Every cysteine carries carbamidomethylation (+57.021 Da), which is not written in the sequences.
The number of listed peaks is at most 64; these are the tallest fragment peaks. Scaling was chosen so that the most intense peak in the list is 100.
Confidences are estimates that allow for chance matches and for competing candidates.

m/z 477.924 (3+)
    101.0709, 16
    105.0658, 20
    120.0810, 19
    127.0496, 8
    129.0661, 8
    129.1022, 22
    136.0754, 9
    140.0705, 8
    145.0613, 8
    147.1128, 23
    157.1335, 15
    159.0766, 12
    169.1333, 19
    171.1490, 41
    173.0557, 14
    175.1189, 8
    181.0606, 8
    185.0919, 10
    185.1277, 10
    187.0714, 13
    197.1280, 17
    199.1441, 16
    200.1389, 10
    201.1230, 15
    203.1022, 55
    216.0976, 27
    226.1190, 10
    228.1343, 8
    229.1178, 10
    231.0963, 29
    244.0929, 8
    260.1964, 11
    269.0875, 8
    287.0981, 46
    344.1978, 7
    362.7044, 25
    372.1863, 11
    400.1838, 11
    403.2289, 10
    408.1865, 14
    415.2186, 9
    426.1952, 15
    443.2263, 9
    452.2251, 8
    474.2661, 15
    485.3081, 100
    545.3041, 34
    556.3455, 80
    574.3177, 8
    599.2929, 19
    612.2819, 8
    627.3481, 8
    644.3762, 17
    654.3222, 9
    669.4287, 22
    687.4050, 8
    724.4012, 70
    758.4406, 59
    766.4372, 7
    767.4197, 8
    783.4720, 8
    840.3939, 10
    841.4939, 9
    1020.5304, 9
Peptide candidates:
1) SQPVFTQVAAANAK, probability 99%
PTMs: none; Calculated mass: 1430.7518 Da; Explained intensity: 18%; Bonds covered: 6 of 13; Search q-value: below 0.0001; From protein: Capsule polysaccharide export protein (pRL120461, Q1M403); Species: Rhizobium johnstonii; Residues whose order the peaks leave open: S1-Q2, P3-Q7, A11-A13
Ions assigned: 101.0709 imm. Q | 120.0810 imm. F | 129.1022 y1-H2O | 147.1128 y1 | 200.1389 y2-H2O | 201.1230 y2-NH3 | 216.0976 b2 | 403.2289 y4 | 474.2661 y5 | 545.3041 y6 | 627.3481 y7-NH3 | 644.3762 y7

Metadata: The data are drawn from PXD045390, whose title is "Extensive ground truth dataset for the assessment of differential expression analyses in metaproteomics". The protease used was trypsin. The spectra come from Orbitrap Exploris 480, and fragmentation was by HCD.